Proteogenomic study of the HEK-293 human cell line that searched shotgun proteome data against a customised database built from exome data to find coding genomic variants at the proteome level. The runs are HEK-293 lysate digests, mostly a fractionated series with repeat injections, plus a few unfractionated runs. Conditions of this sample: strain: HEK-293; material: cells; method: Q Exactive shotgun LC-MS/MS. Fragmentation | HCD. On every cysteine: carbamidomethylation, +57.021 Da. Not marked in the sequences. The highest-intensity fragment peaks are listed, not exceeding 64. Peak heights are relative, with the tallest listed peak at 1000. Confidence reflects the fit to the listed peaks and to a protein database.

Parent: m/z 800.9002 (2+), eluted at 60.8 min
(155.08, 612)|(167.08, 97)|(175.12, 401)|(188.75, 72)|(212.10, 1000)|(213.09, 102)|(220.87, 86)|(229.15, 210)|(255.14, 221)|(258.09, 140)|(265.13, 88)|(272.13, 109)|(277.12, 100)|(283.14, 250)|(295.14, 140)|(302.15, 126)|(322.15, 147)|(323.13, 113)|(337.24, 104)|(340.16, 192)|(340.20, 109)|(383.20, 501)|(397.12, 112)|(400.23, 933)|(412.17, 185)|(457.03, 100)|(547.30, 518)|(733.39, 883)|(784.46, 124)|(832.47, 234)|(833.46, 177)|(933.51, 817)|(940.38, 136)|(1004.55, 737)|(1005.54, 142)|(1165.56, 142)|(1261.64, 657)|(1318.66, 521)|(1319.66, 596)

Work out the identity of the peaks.
175.12 y1 +R | 400.23 y4 +PGA | 547.30 y5 +F | 733.39 y7 +SV | 832.47 y8 +V | 933.51 y9 +T | 1004.55 y10 +A | 1261.64 y12 +PC | 1318.66 y13 +G | 155.08 b2 +PG | 212.10 b3 +G | 283.14 b4 +A | 340.16 b5 +G | 383.20 y4-NH3 | 265.13 b4-H2O | 322.15 b5-H2O | 255.14 a4 | 258.09 int. PC | 302.15 int. FPG | 1319.66 y13 iso1

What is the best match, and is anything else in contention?
1) PGGAGPCATVSVFPGAR, 0.99